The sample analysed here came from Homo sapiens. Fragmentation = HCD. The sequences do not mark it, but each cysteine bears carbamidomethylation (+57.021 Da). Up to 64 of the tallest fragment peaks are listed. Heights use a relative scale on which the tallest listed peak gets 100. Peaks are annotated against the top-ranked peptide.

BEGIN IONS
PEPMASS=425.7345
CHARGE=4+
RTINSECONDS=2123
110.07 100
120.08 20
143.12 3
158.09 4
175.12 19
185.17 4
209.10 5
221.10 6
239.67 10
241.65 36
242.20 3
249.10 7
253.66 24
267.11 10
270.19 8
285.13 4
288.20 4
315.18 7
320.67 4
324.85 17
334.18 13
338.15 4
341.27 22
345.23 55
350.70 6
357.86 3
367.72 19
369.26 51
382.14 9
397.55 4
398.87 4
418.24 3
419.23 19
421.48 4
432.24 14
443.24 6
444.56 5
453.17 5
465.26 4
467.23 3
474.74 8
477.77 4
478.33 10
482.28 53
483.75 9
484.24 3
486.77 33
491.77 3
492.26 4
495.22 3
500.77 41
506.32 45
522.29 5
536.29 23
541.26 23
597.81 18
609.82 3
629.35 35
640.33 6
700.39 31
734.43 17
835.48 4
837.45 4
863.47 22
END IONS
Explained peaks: {"175.12": "y1 +R", "288.20": "y2 +L", "345.23": "y3 +G", "482.28": "y4 +H", "241.65": "y4++", "629.35": "y5 +F", "315.18": "y5++", "700.39": "y6 +A", "350.70": "y6++", "837.45": "y7 +H", "419.23": "y7++", "483.75": "y8++ +E", "541.26": "y9++ +D", "597.81": "y10++ +L", "398.87": "y10+++", "444.56": "y11+++ +H", "270.19": "b2 +RL", "369.26": "b3 +V", "506.32": "b4 +H", "253.66": "b4++", "734.43": "b6 +LD", "367.72": "b6++", "863.47": "b7 +E", "432.24": "b7++", "500.77": "b8++ +H", "334.18": "b8+++", "536.29": "b9++ +A", "357.86": "b9+++", "609.82": "b10++ +F", "158.09": "y1-NH3", "465.26": "y4-NH3", "474.74": "y8-H2O++", "491.77": "b8-H2O++", "242.20": "a2", "341.27": "a3", "478.33": "a4", "835.48": "a7", "421.48": "p-NH3++++", "209.10": "int HA", "249.10": "int EH-H2O", "267.11": "int EH", "285.13": "int FH", "338.15": "int EHA", "382.14": "int DEH", "453.17": "int DEHA", "495.22": "int HLDE", "110.07": "immonium H", "120.08": "immonium F", "492.26": "b8-H2O++ iso1"}
Call: RLVHLDEHAFHGLR - 0.99
Modifications: none
Calculated monoisotopic mass: 1698.9067 Da
Error: +1.3 ppm
From protein: Amphoterin-induced protein 3 (AMIGO3, Q86WK7)
Location: 144-157
Protein's organism: Homo sapiens
Precursor neutral mass: 1698.909 Da